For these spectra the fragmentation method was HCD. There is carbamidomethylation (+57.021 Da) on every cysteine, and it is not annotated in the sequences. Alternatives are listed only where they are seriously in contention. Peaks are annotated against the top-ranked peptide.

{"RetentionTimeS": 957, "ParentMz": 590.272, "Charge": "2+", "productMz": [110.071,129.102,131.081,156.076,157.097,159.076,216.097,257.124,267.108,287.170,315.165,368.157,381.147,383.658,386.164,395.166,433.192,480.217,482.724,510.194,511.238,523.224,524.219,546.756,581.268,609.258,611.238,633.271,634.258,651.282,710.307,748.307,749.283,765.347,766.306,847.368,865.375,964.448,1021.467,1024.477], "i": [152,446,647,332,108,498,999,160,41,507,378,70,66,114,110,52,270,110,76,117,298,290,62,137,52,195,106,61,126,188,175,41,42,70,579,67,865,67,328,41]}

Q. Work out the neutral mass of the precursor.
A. Result 1178.529 Da; calc: (m/z − 1.00728) × 2.

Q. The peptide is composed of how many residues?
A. 11 residues in total.

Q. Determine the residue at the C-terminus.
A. It is histidine (H).

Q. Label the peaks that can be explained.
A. y1 +H = 156.076 | y2 +T = 257.124 | y3 +E = 386.164 | y4 +H = 523.224 | y5 +Q = 651.282 | y6 +D = 766.306 | y6^2 = 383.658 | y7 +V = 865.375 | y7^2 = 433.192 | y8 +V = 964.448 | y8^2 = 482.724 | y9 +G = 1021.467 | y9^2 = 511.238 | y10^2 +A = 546.756 | b2 +SA = 159.076 | b3 +G = 216.097 | b4 +V = 315.165 | b10 = 1024.477 | y3-H2O = 368.157 | y5-H2O = 633.271 | y5-NH3 = 634.258 | y6-H2O = 748.307 | y6-NH3 = 749.283 | y7-H2O = 847.368 | a2 = 131.081 | a4 = 287.170 | precursor-H2O^2 = 581.268 | internal GV-CO = 129.102 | internal GV = 157.097 | internal HE = 267.108 | internal DQH = 381.147 | internal QHE = 395.166 | internal VDQH = 480.217 | internal DQHE = 510.194 | immonium H = 110.071

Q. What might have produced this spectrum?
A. SAGVVDQHETH [very high, 99%]

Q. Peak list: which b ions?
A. b2, b3, b4 and b10.

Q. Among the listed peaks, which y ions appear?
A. y1, y2, y3, y4, y5, y6, y7, y8, y9 and y10.